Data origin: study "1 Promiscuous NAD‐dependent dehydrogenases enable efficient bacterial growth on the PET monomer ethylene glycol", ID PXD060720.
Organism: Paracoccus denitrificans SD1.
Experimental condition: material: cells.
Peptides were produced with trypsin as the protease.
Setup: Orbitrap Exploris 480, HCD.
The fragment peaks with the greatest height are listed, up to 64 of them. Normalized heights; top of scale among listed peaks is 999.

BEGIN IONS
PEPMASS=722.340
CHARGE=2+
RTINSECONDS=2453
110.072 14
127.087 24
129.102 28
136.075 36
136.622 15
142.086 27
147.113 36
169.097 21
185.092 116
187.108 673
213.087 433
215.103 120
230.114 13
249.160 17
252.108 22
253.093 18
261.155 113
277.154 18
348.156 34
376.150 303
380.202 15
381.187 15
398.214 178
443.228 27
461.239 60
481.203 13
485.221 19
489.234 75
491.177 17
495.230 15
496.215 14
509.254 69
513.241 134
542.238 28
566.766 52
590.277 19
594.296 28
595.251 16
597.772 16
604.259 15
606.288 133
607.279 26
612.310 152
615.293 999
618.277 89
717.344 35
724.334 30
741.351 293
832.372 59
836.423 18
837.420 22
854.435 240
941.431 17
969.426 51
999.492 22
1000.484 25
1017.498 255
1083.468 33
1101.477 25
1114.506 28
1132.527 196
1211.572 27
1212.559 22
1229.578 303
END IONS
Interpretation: DVPDYLEVDHNK (very high)
Modified residues: none
Share of listed intensity explained: 90%
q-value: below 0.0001
Observed mass: 1442.665 Da
Order not shown by the fragments: D1-V2
Marked peaks: 110.072 Imm-H, 129.102 y1-H2O+, 136.075 Imm-Y, 147.113 y1+, 185.092 int(PD-CO), 187.108 a2+, 213.087 int(PD), 215.103 b2+, 249.160 int(YL-CO), 252.108 int(HN), 253.093 int(DH), 261.155 y2+, 277.154 int(YL), 376.150 int(PDY), 380.202 y3-H2O+, 381.187 y3-NH3+, 398.214 y3+, 481.203 int(EVDH), 489.234 int(PDYL), 495.230 y4-H2O+, 496.215 y4-NH3+, 509.254 y8++, 513.241 y4+, 566.766 y9++, 594.296 y5-H2O+, 606.288 y10-H2O++, 612.310 y5+, 615.293 y10++, 618.277 int(PDYLE), 717.344 int(PDYLEV), 741.351 y6+, 832.372 b7+, 836.423 y7-H2O+, 854.435 y7+, 999.492 y8-H2O+, 1017.498 y8+, 1114.506 y9-H2O+, 1132.527 y9+, 1211.572 y10-H2O+, 1212.559 y10-NH3+, 1229.578 y10+